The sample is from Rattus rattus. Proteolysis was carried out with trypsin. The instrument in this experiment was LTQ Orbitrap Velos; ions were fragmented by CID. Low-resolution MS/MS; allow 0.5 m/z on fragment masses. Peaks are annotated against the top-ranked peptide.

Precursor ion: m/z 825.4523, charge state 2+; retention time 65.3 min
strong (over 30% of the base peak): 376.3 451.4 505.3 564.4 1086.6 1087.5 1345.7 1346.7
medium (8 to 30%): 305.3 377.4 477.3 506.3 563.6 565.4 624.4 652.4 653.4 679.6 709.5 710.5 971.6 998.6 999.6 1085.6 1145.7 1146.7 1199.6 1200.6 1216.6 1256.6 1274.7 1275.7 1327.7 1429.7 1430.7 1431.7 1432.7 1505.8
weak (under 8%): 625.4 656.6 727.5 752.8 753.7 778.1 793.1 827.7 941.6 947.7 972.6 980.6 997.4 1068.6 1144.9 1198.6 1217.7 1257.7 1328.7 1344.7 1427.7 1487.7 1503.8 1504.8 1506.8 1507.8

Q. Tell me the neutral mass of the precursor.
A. It comes to 1648.890 Da, via (m/z − 1.00728) × 2.

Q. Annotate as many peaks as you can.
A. {"1086.6": "b7", "564.4": "y2", "1087.5": "b7 13C", "505.3": "b2", "376.3": "b1", "451.4": "y1", "1145.7": "y7", "1199.6": "b8", "998.6": "y6", "652.4": "b3", "565.4": "y2 13C", "1146.7": "y7 13C", "1274.7": "y8", "506.3": "b2 13C", "709.5": "b4", "1200.6": "b8 13C", "653.4": "b3 13C", "1275.7": "y8 13C", "624.4": "a3", "971.6": "b6", "999.6": "y6 13C", "377.4": "b1 13C", "477.3": "a2", "679.6": "y3", "941.6": "y5", "972.6": "b6 13C", "980.6": "y6-H2O", "1068.6": "b7-H2O"}

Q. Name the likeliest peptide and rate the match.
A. [+304.2054]-AEFGDFDIK[+304.2054]
Confidence: 99%

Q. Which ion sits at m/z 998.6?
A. The peak at m/z 998.6 belongs to y6, i.e. the last 6 residues (GDFDIK), charge 1+.